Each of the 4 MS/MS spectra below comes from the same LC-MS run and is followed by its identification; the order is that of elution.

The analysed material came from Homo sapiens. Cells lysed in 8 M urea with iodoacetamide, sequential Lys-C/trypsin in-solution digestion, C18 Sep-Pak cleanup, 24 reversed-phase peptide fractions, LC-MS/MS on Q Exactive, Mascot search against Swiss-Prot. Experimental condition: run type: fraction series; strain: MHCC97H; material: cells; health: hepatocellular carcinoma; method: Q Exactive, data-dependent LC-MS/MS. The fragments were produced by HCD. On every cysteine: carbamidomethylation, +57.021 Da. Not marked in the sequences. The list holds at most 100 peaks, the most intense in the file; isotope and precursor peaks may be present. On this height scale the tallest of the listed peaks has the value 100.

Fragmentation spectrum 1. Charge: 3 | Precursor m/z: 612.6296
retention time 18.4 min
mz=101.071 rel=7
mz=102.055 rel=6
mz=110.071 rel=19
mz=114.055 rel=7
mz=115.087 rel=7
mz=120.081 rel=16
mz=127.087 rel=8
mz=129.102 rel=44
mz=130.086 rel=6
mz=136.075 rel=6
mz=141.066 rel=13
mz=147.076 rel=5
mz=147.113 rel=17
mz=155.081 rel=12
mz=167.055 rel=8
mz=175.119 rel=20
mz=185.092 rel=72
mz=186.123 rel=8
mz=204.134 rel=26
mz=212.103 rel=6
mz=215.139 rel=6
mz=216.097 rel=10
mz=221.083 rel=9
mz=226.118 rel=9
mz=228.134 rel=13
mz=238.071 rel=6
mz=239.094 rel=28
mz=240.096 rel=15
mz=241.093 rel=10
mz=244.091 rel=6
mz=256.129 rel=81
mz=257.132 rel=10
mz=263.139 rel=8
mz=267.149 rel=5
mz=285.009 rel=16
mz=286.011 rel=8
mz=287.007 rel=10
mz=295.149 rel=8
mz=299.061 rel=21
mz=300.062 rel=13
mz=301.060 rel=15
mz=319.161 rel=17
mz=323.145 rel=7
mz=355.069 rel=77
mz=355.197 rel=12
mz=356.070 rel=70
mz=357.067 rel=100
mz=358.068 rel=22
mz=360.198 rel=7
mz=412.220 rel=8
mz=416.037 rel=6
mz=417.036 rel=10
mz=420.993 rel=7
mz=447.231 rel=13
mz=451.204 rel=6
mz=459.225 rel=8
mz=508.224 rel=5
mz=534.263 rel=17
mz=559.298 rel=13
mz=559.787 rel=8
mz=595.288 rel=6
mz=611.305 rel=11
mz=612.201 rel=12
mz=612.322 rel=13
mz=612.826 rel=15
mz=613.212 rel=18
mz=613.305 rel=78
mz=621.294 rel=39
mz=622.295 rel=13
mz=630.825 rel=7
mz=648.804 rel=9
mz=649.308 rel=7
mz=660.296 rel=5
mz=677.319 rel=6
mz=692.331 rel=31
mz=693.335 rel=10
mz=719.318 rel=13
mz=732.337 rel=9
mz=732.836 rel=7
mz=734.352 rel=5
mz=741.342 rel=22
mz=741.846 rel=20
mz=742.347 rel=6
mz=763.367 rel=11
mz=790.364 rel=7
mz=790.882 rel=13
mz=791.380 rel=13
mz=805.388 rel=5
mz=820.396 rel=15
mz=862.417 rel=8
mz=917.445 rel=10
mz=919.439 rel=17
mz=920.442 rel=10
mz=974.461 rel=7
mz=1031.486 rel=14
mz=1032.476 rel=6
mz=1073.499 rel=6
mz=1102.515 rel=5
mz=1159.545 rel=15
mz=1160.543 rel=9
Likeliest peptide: [Acetyl]-AAAVGAGHGAGGPGAASSSGGAR
Reliability: firm
Close rivals: none found
Cleavages seen: 20 of 22
Peak identities:
110.071,immonium H
114.055,b1
127.087,internal GP-CO
155.081,internal GP
175.119,y1
185.092,b2
212.103,internal GGP
226.118,internal PGA
228.134,a3
256.129,b3
257.132,b3 iso1
323.145,internal GAGH
355.197,b4
360.198,y4
412.220,b5
447.231,y5
459.225,y11++
534.263,y6
621.294,y7
622.295,y7 iso1
648.804,y16++
649.308,y16++ iso1
677.319,y17++
692.331,y8
693.335,y8 iso1
732.337,y19-H2O++
732.836,y19-H2O++ iso1
734.352,b9
741.342,y19++
741.846,y19++ iso1
742.347,y19++ iso2
763.367,y9
790.882,y20++
791.380,y20++ iso1
805.388,b10
820.396,y10
862.417,b11
917.445,y11
919.439,b12
920.442,b12 iso1
974.461,y12
1031.486,y13
1102.515,y14
1159.545,y15
1160.543,y15 iso1

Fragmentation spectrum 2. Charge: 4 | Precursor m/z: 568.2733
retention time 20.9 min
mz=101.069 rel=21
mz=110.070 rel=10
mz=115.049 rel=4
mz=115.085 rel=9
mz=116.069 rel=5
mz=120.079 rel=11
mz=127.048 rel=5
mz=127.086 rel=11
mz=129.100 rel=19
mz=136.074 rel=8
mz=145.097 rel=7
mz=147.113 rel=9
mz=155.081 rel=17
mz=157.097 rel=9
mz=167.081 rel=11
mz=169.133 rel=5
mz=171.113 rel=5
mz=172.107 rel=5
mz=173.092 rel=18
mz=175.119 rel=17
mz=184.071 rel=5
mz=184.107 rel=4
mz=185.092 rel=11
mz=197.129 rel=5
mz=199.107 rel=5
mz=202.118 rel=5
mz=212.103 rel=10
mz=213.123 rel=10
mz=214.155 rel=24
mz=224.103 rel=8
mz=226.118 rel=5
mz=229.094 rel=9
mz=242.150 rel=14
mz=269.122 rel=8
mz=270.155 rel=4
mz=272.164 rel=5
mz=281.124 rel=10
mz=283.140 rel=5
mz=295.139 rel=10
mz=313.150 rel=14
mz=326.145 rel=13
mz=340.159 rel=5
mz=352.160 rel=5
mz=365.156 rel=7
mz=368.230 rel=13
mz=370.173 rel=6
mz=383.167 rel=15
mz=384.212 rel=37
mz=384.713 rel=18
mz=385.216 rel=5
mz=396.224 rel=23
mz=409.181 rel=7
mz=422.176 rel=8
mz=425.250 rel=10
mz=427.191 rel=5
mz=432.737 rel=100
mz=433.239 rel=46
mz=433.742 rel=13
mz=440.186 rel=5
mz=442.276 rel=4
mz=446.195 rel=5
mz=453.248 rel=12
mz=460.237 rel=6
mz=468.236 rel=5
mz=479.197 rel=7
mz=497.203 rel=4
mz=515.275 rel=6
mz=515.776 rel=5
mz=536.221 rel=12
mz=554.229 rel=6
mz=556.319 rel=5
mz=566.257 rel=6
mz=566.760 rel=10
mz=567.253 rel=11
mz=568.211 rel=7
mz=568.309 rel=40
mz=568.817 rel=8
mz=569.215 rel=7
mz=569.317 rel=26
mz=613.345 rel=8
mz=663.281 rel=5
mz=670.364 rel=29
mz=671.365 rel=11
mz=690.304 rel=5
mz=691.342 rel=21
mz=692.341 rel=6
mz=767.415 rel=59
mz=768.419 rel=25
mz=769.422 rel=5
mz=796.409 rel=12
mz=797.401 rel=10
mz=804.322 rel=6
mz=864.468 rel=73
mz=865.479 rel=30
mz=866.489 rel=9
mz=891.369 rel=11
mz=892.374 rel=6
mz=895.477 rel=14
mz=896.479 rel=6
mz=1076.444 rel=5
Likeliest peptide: GGGGPGGGGPGGGSAGGPSQPPGGGGPGIR
Reliability: firm
Close rivals: none found
Cleavages seen: 14 of 29
Peak identities:
101.069,immonium Q
115.049,b2
127.086,internal GP-CO
155.081,internal GP
157.097,internal PS-CO
167.081,internal PS-H2O
171.113,internal GI
175.119,y1
185.092,internal PS
212.103,internal GGP
226.118,internal QP
229.094,b4
269.122,internal GGGP
283.140,internal AGGP
295.139,internal PSQ-H2O
313.150,internal PSQ
326.145,b5
365.156,b6-H2O
370.173,internal GPSQ
383.167,b6
384.212,y9++
384.713,y9++ iso1
385.216,y9++ iso2
422.176,b7-H2O
425.250,y4-NH3
427.191,internal PGGGSA
432.737,y10++
433.239,y10++ iso1
433.742,y10++ iso2
440.186,b7
442.276,y4
479.197,b8-H2O
497.203,b8
536.221,b9-H2O
554.229,b9
556.319,y6
613.345,y7
670.364,y8
671.365,y8 iso1
767.415,y9
768.419,y9 iso1
769.422,y9 iso2
864.468,y10
891.369,b14-H2O
892.374,b14-H2O iso1
1076.444,b17-H2O

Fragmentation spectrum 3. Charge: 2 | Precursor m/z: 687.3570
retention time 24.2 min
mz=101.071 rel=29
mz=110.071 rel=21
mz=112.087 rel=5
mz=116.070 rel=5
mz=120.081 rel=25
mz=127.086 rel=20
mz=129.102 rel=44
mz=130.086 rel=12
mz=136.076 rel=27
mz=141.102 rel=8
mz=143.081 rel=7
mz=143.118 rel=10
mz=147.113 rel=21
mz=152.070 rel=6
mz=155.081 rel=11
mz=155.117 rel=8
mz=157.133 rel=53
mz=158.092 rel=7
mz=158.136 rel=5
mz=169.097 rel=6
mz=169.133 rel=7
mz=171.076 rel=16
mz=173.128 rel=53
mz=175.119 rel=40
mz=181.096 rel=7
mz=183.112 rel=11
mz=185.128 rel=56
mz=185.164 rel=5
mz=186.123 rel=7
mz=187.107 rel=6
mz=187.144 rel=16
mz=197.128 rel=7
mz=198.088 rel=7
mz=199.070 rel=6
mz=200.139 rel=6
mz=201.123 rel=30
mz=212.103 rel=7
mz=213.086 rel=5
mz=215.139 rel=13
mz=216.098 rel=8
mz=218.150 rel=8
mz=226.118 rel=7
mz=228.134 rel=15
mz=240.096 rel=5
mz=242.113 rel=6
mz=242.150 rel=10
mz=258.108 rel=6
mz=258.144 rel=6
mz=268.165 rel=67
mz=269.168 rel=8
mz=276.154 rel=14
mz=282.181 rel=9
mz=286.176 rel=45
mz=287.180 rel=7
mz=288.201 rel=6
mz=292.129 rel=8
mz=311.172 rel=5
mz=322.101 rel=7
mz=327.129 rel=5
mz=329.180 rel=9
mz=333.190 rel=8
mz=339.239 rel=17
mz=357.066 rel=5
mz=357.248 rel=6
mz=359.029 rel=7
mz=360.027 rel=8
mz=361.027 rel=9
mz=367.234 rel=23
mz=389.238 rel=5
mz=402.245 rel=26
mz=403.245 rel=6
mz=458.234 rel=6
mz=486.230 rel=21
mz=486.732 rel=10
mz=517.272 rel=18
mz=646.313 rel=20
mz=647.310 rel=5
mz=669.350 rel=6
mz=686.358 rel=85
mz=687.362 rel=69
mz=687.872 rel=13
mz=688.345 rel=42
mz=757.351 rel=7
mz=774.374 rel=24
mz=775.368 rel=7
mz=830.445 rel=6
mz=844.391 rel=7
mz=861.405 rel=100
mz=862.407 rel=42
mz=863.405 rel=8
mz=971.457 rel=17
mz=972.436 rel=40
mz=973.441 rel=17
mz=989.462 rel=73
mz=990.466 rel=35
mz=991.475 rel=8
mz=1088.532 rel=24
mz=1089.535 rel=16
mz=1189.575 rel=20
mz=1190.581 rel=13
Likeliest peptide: ALTVQSQEDNLR
Reliability: firm
Close rivals: none found
Cleavages seen: 10 of 11
Peak identities:
101.071,immonium Q
112.087,immonium R-NH3
157.133,a2
158.092,y1-NH3
158.136,a2 iso1
173.128,internal TV-CO
175.119,y1
183.112,internal TV-H2O
185.128,b2
187.144,internal LT-CO
197.128,internal LT-H2O
198.088,internal QS-H2O
200.139,internal VQ-CO
201.123,internal TV
215.139,internal LT
216.098,internal QS
228.134,internal VQ
240.096,internal QE-H2O
258.108,internal QE
268.165,b3-H2O
269.168,b3-H2O iso1
286.176,b3
287.180,b3 iso1
288.201,y2
311.172,internal TVQ-H2O
329.180,internal TVQ
367.234,b4-H2O
402.245,y3
403.245,y3 iso1
486.230,y8-H2O++
486.732,y8-H2O++ iso1
517.272,y4
646.313,y5
647.310,y5 iso1
757.351,y6-NH3
774.374,y6
861.405,y7
862.407,y7 iso1
863.405,y7 iso2
971.457,y8-H2O
972.436,y8-NH3
973.441,y8-NH3 iso1
989.462,y8
990.466,y8 iso1
991.475,y8 iso2
1088.532,y9
1089.535,y9 iso1
1189.575,y10
1190.581,y10 iso1

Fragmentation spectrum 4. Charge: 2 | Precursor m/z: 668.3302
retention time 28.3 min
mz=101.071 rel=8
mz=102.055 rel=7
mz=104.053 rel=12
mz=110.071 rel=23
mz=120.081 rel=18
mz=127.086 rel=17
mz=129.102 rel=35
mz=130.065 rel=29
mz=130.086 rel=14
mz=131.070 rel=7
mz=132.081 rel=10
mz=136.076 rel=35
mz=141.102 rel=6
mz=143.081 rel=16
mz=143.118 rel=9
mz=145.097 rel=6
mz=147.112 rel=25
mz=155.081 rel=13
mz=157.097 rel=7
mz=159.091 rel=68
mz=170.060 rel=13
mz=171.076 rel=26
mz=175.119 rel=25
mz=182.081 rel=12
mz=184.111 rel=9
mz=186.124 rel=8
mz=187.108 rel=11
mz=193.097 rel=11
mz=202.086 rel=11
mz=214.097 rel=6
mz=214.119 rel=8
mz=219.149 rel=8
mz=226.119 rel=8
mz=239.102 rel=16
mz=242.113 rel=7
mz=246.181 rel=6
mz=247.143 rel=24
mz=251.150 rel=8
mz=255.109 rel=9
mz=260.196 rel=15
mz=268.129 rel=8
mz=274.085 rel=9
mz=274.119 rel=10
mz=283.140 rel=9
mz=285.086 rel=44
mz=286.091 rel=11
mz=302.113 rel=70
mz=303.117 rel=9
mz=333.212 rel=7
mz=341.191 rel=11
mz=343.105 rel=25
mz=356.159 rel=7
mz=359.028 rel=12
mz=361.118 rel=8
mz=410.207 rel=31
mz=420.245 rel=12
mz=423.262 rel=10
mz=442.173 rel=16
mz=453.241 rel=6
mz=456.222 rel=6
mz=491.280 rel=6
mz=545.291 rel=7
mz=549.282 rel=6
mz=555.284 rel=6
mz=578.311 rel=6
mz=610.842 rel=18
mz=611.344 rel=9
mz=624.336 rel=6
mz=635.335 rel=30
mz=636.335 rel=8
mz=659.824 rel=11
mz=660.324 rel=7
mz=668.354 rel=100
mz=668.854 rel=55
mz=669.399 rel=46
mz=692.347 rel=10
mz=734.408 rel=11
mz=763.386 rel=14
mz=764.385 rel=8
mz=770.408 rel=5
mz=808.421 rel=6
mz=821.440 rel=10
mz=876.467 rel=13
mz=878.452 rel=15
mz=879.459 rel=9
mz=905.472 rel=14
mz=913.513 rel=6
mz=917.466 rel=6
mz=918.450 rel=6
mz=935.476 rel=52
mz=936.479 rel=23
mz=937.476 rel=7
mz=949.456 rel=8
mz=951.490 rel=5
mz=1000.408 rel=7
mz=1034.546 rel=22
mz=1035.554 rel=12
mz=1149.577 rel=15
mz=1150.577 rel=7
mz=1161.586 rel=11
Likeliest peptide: WDVGGSVGSASSVK
Reliability: firm
Close rivals: none found
Cleavages seen: 13 of 13
Peak identities:
129.102,y1-H2O
130.086,y1-NH3
147.112,y1
159.091,immonium W
214.119,internal VGG
246.181,y2
274.119,a2
302.113,b2
303.117,b2 iso1
333.212,y3
420.245,y4
491.280,y5
578.311,y6
635.335,y7
636.335,y7 iso1
659.824,precursor-NH3++
660.324,precursor-NH3++ iso1
734.408,y8
821.440,y9
878.452,y10
879.459,y10 iso1
917.466,y11-H2O
918.450,y11-NH3
935.476,y11
936.479,y11 iso1
937.476,y11 iso2
1034.546,y12
1035.554,y12 iso1
1149.577,y13
1150.577,y13 iso1